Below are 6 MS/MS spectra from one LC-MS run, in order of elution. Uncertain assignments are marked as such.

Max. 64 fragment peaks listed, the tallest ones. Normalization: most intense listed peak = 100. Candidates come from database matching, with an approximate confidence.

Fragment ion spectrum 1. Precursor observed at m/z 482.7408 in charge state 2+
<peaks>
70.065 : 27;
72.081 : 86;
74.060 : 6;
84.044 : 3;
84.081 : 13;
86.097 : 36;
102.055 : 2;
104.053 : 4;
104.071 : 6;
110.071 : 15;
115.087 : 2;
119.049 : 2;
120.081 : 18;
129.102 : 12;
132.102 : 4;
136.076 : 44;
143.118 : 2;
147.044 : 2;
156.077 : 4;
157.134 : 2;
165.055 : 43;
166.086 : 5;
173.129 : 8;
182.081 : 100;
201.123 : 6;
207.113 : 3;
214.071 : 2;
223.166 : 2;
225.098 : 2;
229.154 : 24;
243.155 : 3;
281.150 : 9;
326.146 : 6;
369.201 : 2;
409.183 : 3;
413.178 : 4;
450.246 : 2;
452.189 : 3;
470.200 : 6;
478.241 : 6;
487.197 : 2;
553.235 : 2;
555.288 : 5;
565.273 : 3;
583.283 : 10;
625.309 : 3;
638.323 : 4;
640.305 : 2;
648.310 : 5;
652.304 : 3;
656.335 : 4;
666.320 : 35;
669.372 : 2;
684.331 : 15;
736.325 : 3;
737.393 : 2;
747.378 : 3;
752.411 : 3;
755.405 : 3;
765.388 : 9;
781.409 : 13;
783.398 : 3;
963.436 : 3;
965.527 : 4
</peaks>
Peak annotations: 182.08 = y(1); 281.15 = y(2); 326.15 = b(3); 413.18 = b(4); 470.20 = b(5); 583.28 = b(6); 684.33 = b(7); 783.40 = b(8); 452.19 = b(5)-H2O; 565.27 = b(6)-H2O; 666.32 = b(7)-H2O; 765.39 = b(8)-H2O; 555.29 = a(6); 656.34 = a(7); 755.41 = a(8); 173.13 = int TV-CO; 201.12 = int TV; 225.10 = int HS; 72.08 = Imm-V; 74.06 = Imm-T; 86.10 = Imm-L/I; 110.07 = Imm-H; 136.08 = Imm-Y
Proposed peptides:
#1 STHSGITVY - 95%
Monoisotopic mass: 963.4662 Da
Precursor error: +0.9 ppm

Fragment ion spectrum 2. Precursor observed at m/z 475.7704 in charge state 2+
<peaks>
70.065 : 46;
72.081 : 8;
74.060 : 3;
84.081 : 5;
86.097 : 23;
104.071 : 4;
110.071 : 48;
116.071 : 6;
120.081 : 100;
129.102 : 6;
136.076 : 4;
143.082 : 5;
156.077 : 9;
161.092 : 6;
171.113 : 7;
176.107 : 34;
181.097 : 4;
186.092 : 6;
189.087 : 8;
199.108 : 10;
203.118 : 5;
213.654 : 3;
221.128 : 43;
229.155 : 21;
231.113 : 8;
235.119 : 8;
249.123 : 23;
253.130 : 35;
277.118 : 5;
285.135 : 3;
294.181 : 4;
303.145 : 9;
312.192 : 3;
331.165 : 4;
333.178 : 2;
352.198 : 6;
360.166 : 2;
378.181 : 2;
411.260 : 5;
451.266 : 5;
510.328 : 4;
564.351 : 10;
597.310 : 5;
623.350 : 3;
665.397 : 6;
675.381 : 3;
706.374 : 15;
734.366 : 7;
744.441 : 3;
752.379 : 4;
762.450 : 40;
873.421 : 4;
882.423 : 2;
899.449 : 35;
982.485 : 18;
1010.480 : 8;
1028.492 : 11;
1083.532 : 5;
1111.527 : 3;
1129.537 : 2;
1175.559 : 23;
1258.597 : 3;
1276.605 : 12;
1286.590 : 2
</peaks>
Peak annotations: 156.08 = y(1); 253.13 = y(2); 352.20 = y(3); 451.27 = y(4); 564.35 = y(5); 665.40 = y(6); 762.45 = y(7); 189.09 = b(2); 235.12 = y(2)-H2O; 744.44 = y(7)-H2O; 161.09 = a(2); 294.18 = int PTL-H2O; 312.19 = int PTL; 411.26 = int PTLV; 510.33 = int PTLVV; 70.07 = Imm-P; 72.08 = Imm-V; 74.06 = Imm-T; 86.10 = Imm-L/I; 110.07 = Imm-H
Proposed peptides:
#1 STPTLVVPH - 99%
Monoisotopic mass: 949.5233 Da
Precursor error: +3.1 ppm
Looks chimeric with: FTFEPRGQTGHF (3+, m/z 475.23): 249.12 = b(2); 303.15 = y(2); 360.17 = y(3); 899.45 = y(8); 1028.49 = y(9); 1175.56 = y(10); 1258.60 = b(11); 1276.61 = y(11)

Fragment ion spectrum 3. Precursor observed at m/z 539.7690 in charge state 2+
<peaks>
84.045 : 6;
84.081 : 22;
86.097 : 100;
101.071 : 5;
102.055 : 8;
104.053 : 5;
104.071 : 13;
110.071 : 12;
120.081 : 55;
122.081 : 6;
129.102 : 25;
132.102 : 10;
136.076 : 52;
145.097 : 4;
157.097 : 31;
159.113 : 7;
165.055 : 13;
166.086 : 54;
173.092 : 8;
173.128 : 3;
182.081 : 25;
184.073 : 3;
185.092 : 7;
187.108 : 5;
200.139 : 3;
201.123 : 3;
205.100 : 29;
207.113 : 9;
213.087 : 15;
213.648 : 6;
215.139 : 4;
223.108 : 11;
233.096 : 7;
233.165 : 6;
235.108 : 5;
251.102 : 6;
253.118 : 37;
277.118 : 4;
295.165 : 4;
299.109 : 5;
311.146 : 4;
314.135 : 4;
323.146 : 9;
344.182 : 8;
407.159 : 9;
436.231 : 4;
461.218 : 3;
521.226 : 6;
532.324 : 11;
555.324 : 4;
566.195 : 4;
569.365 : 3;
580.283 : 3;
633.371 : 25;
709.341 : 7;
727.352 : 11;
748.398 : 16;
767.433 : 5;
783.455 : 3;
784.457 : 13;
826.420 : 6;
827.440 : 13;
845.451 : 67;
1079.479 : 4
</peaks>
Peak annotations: 166.09 = y(1); 253.12 = y(2); 323.15 = b(3); 436.23 = b(4); 580.28 = b(6); 727.35 = b(7); 826.42 = b(8); 235.11 = y(2)-H2O; 709.34 = b(7)-H2O; 86.10 = Imm-L/I; 110.07 = Imm-H; 120.08 = Imm-F
Proposed peptides:
#1 NAHIGSFVSF - 95%
Monoisotopic mass: 1077.5243 Da
Precursor error: -0.8 ppm

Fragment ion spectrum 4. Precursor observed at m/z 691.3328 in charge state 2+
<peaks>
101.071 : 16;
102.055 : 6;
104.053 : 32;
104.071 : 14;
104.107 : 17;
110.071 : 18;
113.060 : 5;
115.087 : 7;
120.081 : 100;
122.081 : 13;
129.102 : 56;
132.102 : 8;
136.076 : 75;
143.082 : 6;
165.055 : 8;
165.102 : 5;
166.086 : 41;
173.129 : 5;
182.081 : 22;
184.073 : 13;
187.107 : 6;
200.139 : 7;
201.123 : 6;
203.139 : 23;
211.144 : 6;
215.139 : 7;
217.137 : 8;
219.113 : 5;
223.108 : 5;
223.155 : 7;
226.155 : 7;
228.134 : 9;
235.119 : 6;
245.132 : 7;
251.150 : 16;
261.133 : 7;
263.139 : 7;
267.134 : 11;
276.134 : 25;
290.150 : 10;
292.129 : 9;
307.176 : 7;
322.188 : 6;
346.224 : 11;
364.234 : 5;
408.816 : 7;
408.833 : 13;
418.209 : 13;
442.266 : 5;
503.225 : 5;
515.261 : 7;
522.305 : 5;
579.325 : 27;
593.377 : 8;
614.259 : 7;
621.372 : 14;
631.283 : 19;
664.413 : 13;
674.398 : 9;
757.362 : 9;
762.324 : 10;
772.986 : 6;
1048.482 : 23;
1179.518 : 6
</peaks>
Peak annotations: 203.14 = y(2); 143.08 = b(2); 290.15 = b(3); 418.21 = b(4); 515.26 = b(5); 757.36 = b(7); 1048.48 = b(9); 1179.52 = b(10); 115.09 = a(2); 503.23 = int PNQY; 631.28 = int PNQYQ; 762.32 = int PNQYQM; 101.07 = Imm-Q; 104.05 = Imm-M; 120.08 = Imm-F; 136.08 = Imm-Y
Proposed peptides:
#1 AAFQPNQYQMLA - 95%
Monoisotopic mass: 1380.6496 Da
Precursor error: +1.0 ppm

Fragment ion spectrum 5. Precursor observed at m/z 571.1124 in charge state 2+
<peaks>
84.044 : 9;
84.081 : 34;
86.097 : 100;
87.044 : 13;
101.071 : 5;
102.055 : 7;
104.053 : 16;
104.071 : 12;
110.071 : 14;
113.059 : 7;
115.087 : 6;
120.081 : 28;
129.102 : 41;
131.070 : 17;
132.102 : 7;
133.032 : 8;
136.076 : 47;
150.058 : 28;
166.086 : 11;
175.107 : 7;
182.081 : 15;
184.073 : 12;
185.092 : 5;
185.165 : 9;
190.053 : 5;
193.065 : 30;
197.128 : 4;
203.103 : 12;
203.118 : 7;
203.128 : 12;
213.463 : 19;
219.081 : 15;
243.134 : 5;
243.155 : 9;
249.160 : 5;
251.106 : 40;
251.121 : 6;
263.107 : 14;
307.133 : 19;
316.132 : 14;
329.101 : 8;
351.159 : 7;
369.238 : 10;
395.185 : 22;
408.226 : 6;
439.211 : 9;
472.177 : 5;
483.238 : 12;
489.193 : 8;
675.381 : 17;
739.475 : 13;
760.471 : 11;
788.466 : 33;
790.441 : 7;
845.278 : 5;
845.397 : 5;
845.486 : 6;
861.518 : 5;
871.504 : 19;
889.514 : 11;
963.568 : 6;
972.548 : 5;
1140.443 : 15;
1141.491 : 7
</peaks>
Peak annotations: none made
Proposed peptides: no peptide assigned

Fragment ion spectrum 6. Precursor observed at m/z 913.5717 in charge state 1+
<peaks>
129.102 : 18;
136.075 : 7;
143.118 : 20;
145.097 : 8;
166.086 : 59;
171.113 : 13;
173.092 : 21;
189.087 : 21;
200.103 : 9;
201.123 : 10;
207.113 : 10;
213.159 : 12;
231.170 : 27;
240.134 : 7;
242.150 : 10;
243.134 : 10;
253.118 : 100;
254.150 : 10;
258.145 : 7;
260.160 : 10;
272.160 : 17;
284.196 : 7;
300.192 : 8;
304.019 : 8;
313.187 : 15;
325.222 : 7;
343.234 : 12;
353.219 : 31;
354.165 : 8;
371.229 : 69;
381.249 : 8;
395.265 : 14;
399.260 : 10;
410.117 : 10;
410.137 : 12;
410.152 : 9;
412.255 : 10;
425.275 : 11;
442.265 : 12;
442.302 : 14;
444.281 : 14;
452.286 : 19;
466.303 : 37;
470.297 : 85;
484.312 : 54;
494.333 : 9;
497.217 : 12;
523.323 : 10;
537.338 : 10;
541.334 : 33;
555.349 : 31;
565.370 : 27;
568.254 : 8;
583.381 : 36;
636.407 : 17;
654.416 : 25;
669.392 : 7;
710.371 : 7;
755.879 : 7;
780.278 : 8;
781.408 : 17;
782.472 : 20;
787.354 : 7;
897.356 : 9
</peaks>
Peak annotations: 260.16 = y(2); 201.12 = b(2); 258.15 = b(3); 371.23 = b(4); 484.31 = b(5); 583.38 = b(6); 654.42 = b(7); 782.47 = b(8); 242.15 = y(2)-H2O; 313.19 = y(3)-H2O; 412.26 = y(4)-H2O; 353.22 = b(4)-H2O; 466.30 = b(5)-H2O; 565.37 = b(6)-H2O; 636.41 = b(7)-H2O; 343.23 = a(4); 284.20 = int GIL
Proposed peptides:
#1 TVGILVAQI - 60%
#2 VASLVIAQL - 30%

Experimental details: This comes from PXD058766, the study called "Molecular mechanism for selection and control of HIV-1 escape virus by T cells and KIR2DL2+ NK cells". The study's record names Homo sapiens and Human immunodeficiency virus 1. Digestion enzyme: none used. These spectra were measured on Q Exactive HF.